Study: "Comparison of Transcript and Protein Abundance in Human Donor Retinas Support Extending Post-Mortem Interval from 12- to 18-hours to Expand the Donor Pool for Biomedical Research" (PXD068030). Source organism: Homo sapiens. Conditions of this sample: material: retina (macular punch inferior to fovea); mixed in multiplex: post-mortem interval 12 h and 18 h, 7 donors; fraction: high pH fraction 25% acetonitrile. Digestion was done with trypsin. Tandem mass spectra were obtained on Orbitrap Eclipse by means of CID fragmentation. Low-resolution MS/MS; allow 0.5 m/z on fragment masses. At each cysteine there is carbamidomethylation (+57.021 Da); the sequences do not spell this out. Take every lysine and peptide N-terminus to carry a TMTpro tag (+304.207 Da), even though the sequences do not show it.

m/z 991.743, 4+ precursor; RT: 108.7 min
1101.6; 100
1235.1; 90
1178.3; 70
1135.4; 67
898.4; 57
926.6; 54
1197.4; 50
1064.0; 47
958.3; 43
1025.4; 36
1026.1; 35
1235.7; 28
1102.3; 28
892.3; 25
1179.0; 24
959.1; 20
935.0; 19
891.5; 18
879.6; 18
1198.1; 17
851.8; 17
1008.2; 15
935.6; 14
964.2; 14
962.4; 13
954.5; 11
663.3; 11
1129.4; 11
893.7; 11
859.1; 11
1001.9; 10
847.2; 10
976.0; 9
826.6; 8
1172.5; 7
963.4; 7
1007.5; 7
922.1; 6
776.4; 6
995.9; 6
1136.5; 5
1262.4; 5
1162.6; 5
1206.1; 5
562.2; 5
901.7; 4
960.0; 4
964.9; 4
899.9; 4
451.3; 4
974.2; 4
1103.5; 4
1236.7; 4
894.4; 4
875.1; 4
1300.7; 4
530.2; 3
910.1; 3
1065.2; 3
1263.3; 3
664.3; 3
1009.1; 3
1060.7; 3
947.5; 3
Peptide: LEEAQAYLAAGQHDLVPHYYVESIADLTEGLED
Est. probability: 99%
Lower-ranked matches: none
PTMs: only the fixed ones
Monoisotopic mass: 3962.9386 Da
Matched intensity: 50%
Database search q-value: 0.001
Observed mass: 3962.943 Da
Order not fixed by the main ion series: L1-A10, G11-D14, P17-Y19, V21-E22, S23-I24, G30-L31, E32-D33
Peak annotations:
y5: 562.2
y6: 663.3
y6 13C: 664.3
y7: 776.4
b20+++: 859.1
y8: 891.5
b14++: 901.7
b22+++: 935.0
b15++: 958.3
y9: 962.4
y9 13C: 963.4
y17++: 976.0
b24+++: 1001.9
b16++: 1007.5
y18++ or b25+++: 1025.4
b26+++: 1064.0
b27+++: 1101.6
y11: 1162.6
b29+++: 1178.3
b19-H2O++ or b30+++: 1197.4
b19++: 1206.1
b31+++: 1235.1
y23++: 1300.7